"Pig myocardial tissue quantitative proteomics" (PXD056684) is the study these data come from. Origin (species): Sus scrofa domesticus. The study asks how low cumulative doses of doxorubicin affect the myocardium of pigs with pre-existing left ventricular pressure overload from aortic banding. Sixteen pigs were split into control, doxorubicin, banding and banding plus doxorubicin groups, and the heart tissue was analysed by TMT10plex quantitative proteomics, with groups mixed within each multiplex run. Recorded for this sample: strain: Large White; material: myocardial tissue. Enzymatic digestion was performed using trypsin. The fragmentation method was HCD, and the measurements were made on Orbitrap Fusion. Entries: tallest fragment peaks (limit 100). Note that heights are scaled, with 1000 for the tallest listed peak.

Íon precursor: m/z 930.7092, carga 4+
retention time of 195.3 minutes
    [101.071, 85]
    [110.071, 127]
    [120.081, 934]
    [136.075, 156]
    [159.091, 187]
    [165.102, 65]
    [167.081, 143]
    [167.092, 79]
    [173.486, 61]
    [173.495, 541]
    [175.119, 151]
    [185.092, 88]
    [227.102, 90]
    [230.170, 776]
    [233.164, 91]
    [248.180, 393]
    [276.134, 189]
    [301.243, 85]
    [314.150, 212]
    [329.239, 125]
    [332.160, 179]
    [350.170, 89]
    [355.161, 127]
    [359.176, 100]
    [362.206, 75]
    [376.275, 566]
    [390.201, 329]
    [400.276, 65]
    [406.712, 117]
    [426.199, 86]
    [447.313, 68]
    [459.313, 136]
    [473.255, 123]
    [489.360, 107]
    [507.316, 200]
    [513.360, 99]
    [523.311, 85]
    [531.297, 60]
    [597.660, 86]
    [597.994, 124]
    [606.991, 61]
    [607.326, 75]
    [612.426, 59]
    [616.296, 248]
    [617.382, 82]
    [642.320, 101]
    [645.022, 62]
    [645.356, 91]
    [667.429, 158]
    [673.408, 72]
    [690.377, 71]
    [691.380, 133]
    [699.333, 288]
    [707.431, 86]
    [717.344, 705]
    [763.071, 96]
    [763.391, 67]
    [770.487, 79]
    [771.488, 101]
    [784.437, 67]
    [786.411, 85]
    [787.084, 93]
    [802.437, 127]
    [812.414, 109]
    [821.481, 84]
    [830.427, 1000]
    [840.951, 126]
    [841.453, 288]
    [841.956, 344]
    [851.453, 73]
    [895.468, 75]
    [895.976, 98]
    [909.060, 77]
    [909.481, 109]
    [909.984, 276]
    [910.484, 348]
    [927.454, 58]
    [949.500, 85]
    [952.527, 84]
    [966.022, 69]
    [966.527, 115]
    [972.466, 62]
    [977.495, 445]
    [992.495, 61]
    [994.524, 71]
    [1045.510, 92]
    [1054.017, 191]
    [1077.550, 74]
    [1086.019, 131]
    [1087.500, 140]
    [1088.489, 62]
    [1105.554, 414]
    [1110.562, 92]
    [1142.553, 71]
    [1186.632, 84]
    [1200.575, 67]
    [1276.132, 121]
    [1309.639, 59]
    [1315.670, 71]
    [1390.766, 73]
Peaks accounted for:
101.071: imm. Q
110.071: imm. H
120.081: imm. F
136.075: imm. Y
230.170: whole tag
314.150: internal PSF-H2O
332.160: internal PSF
362.206: a1
376.275: y1
390.201: b1
507.316: y2
616.296: b3
699.333: b4-H2O
707.431: y4
717.344: b4
802.437: a5
812.414: b5-H2O
821.481: y5
830.427: b5
949.500: a6
966.527: y6-H2O
977.495: b6
1054.017: y17-CH4SO^2
1086.019: y17^2
1105.554: b7
1110.562: y18-CH4SO^2
1142.553: y18^2
1186.632: y8
1315.670: y9
Sequence: [+229.1629]-C[+57.0215]PETLFQPSFIGM[+15.9949]ESAGIH[+57.0215]ETTYNSIMK[+229.1629]
Reliability: likely
Competing matches: none close
Precursor neutral mass: 3718.808 Da